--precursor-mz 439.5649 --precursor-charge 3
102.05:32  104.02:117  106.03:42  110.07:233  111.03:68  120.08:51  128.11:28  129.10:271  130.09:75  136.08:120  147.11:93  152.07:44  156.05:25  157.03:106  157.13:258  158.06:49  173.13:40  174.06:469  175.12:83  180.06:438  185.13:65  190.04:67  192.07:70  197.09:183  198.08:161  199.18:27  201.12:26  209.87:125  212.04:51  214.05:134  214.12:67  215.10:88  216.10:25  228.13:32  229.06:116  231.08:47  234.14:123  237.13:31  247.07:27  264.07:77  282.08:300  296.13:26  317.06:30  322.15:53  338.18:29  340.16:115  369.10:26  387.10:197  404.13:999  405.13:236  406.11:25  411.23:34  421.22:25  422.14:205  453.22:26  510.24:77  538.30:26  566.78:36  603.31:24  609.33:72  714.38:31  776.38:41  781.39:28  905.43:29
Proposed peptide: ALLNENANKDSK
Estimated confidence: 90%
Close rivals: none
Theoretical neutral mass: 1315.6732 Da | Precursor error: -0.2 ppm | Share of listed intensity explained: 16% | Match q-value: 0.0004 | Residues the ladder does not order: A1-L2, N6-D10
Fragment matches:
129.10 y1-H2O
157.13 a2
234.14 y2
147.11 y1
510.24 y9 2+
130.09 y1-NH3
185.13 b2
776.38 y7
566.78 y10 2+
102.05 Imm-E
905.43 y8
453.22 y8 2+

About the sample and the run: Proteins were proteolysed with trypsin. Instrument | Q Exactive HF.